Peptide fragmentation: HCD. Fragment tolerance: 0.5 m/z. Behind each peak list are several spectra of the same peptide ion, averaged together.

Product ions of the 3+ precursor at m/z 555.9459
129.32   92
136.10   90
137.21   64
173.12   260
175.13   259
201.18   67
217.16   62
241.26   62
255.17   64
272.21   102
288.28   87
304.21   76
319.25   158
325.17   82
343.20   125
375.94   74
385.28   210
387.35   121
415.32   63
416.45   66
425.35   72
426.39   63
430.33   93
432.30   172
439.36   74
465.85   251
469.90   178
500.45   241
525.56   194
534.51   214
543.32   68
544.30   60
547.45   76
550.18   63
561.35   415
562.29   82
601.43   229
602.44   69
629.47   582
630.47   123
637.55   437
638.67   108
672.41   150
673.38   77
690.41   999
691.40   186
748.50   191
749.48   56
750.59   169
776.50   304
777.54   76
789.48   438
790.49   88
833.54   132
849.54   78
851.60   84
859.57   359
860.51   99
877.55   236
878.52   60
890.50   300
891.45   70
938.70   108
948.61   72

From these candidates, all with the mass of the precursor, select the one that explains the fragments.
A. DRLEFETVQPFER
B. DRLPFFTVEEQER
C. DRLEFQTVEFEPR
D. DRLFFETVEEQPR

Chosen: B (DRLPFFTVEEQER). Matched ions (b and y): 7 for A, 15 for B, 10 for C and 4 for D.

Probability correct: 99%
Labelled peaks: 175.13: y1, 255.17: b2-NH3, 272.21: b2, 304.21: y2, 385.28: b3, 415.32: y3-NH3, 430.33: b7-H2O 2+, 432.30: y3, 439.36: b7 2+, 543.32: y4-H2O, 561.35: y4, 562.29: y4 isotope, 601.43: a5, 629.47: b5, 630.47: b5 isotope, 672.41: y5-H2O, 690.41: y5, 691.40: y5 isotope, 776.50: b6, 777.54: b6 isotope, 789.48: y6, 790.49: y6 isotope, 859.57: b7-H2O, 860.51: b7-H2O isotope, 877.55: b7, 878.52: b7 isotope, 890.50: y7, 891.45: y7 isotope